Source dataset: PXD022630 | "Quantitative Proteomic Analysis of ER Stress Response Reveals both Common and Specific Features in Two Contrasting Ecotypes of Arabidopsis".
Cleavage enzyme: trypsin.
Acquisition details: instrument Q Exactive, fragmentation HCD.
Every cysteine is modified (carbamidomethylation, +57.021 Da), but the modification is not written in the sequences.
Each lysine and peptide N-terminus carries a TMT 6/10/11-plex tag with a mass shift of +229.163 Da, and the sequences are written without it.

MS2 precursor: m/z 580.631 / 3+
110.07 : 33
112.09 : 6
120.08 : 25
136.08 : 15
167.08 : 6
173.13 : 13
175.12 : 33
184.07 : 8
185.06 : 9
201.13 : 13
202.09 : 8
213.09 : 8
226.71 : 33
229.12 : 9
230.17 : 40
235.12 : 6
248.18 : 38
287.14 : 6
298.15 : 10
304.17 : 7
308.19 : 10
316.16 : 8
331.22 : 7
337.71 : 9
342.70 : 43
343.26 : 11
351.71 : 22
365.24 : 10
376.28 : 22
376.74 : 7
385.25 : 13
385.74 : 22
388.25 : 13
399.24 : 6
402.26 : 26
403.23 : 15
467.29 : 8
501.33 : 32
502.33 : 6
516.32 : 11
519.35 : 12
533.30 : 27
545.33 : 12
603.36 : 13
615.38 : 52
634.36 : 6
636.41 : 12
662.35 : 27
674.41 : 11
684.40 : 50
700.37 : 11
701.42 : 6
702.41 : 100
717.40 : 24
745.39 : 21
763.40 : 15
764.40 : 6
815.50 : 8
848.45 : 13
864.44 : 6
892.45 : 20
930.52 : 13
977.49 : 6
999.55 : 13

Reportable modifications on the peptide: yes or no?
No modifications to list.

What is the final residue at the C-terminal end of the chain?
R, that is, arginine.

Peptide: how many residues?
Its length is 13 residues.

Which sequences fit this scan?
TAMETEMNSIVER
Probability correct: 0.99

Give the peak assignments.
112.09 [immonium R-NH3]; 175.12 [y1]; 230.17 [tag ion]; 287.14 [y2-NH3]; 304.17 [y2]; 331.22 [b1]; 402.26 [b2]; 403.23 [y3]; 516.32 [y4]; 533.30 [b3]; 603.36 [y5]; 634.36 [a4]; 662.35 [b4]; 700.37 [y6-NH3]; 717.40 [y6]; 745.39 [b5-H2O]; 763.40 [b5]; 764.40 [b5 13C]; 848.45 [y7]; 864.44 [a6]; 892.45 [b6]; 977.49 [y8]